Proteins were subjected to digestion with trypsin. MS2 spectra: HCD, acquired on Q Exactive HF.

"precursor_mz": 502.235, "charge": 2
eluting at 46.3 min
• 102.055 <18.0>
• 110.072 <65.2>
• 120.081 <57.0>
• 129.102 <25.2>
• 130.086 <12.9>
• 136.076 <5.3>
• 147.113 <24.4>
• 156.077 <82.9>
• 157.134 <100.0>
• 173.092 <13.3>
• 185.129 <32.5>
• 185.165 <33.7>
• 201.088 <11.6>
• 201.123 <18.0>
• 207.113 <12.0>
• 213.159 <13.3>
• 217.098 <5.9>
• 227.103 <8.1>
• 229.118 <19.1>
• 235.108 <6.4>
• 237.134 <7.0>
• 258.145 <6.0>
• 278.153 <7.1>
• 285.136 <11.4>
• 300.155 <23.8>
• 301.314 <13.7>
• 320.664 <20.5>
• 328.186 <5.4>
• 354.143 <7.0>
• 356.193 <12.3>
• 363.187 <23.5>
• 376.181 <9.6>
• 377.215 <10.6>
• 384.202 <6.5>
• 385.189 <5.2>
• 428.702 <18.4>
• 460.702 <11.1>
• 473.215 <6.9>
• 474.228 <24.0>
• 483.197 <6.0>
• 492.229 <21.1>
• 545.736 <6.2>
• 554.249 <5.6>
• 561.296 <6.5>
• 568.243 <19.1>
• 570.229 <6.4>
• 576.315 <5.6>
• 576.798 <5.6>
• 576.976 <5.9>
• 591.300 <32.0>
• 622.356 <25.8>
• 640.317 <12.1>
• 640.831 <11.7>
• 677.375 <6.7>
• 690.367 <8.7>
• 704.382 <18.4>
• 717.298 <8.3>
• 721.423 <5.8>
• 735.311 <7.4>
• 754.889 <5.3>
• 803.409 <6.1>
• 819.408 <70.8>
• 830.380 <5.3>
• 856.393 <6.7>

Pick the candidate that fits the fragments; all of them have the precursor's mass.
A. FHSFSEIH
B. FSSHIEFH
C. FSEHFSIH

Answer C: FSEHFSIH.

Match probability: 0.99
Identified fragments: 102.06: imm(E), 110.07: imm(H), 120.08: imm(F), 156.08: y1, 207.11: a2, 217.10: b2-H2O, 235.11: b2, 320.66: y5++, 354.14: int(SEH), 356.19: y3, 376.18: y6-H2O++, 385.19: y6++, 428.70: y7++, 483.20: b4-H2O, 640.32: y5, 717.30: b6-H2O, 735.31: b6, 830.38: b7-H2O, 856.39: y7